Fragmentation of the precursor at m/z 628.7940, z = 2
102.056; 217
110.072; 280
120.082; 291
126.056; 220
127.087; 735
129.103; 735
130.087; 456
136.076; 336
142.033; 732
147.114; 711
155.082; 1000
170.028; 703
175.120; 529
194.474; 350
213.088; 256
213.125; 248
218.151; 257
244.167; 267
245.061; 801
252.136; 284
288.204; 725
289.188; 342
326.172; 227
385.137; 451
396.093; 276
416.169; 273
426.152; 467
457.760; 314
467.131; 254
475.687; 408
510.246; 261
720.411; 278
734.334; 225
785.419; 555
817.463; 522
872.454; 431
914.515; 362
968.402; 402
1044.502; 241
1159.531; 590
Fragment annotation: 147.114 is y1; 218.151 is y2; 289.188 is y3; 785.419 is y8; 872.454 is y9; 1044.502 is y11; 1159.531 is y12; 213.088 is b2; 385.137 is b4; 968.402 is b10; 129.103 is y1-H2O; 130.087 is y1-NH3
Possible identities:
1. PN[Deamidated]GDSPANVDAAK (very high, 99%)
Mods: deamidation on N2; Calculated monoisotopic mass: 1255.5681 Da; Mass error: +4.3 ppm; Backbone bonds with an ion: 7 of 12; Protein: Ubiquitin-conjugating enzyme E2 G1 (UBE2G1, P62253); Location: 131-143; Taxon: Homo sapiens; Neutral mass: 1255.573 Da; Order not shown by the fragments: G3-D4, P6-D10

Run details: Taxonomy: Homo sapiens. Conditions of this sample: material: saliva; clinical group: healthy; fraction: 5. Fragmented using HCD.